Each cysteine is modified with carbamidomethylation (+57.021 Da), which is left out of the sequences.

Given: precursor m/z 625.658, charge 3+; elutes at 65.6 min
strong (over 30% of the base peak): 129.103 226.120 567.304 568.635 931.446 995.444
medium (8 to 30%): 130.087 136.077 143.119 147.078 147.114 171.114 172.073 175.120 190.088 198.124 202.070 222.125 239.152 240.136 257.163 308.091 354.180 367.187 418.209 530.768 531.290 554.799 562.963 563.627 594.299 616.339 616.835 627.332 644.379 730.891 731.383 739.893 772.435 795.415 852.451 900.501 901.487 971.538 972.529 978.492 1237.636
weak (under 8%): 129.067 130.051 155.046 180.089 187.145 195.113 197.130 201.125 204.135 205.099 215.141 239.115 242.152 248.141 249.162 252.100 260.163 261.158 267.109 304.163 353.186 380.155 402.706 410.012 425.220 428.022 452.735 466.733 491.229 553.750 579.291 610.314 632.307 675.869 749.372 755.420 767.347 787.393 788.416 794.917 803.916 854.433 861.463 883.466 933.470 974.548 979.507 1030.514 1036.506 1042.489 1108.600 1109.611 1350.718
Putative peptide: GNPQQIEHAQQLINER
Confidence: 99%
Close rivals: none in contention
Calculated monoisotopic mass: 1873.9395 Da | Share of listed intensity explained: 32% | Bonds covered: 14 of 15 | Measured neutral mass: 1873.952 Da | Order not shown by the fragments: G1-N2
Interpreted peaks: 175.120 y1 +R, 304.163 y2 +E, 418.209 y3 +N, 531.290 y4 +I, 644.379 y5 +L, 772.435 y6 +Q, 900.501 y7 +Q, 971.538 y8 +A, 1108.600 y9 +H, 554.799 y9^2, 1237.636 y10 +E, 1350.718 y11 +I, 675.869 y11^2, 739.893 y12^2 +Q, 803.916 y13^2 +Q, 852.451 y14^2 +P, 568.635 y14^3, 172.073 b2 +GN, 755.420 y6-NH3, 883.466 y7-NH3, 610.314 y10-H2O^2, 730.891 y12-H2O^2, 731.383 y12-NH3^2, 794.917 y13-H2O^2, 795.415 y13-NH3^2, 155.046 b2-NH3, 252.100 b3-NH3, 380.155 b4-NH3, 749.372 b7-H2O, 354.180 int(PQQ), 1109.611 y9+i

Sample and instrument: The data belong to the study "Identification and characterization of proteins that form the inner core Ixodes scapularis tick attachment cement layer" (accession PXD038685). Organisms in this study: Ixodes scapularis and Oryctolagus cuniculus. Recorded for this sample: extract: urea protein extract, trypsin digest. Digestion of the proteins employed trypsin. The instrument in this experiment was Q Exactive HF.